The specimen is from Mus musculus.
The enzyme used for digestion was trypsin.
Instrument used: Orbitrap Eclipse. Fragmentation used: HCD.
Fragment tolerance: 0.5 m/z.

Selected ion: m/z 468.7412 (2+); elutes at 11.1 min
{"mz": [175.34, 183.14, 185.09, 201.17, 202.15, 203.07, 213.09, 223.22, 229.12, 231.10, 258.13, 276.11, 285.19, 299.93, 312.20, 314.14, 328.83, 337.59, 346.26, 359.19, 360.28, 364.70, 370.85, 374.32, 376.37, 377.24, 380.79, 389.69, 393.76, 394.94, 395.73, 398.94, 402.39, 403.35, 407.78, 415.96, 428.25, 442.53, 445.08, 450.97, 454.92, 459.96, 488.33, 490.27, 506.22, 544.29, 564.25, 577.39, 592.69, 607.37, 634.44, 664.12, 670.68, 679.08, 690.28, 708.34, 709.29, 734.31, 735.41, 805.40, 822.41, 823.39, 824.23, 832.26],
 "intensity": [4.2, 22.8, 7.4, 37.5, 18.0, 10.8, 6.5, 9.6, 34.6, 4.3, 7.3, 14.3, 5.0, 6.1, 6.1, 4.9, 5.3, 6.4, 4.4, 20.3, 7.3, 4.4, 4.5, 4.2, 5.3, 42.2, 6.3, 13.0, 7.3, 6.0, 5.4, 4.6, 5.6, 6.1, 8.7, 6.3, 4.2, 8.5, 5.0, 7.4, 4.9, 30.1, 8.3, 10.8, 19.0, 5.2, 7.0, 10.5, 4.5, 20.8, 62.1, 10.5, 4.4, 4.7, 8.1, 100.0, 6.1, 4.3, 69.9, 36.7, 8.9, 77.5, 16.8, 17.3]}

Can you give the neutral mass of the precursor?
(m/z − 1.00728) × 2 = 935.468 Da.

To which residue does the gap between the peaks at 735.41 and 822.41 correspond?
The match is serine (S): gap 87.00, residue mass 87.03.

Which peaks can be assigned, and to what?
- y2 +TR, 276.11
- y3 +T, 377.24
- y4 +L, 490.27
- y5 +S, 577.39
- y6 +G, 634.44
- y7 +T, 735.41
- y8 +S, 822.41
- b2 +NS, 202.15
- y2-H2O, 258.13
- y8-NH3, 805.40
- b2-NH3, 185.09
- b3-H2O, 285.19
- y3-H2O or y7-H2O^2+, 359.19
- prec-H2O^2+, 459.96

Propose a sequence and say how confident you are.
NSTGSLTTR, probability 0.99

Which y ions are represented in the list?
y2, y3, y4, y5, y6, y7 and y8.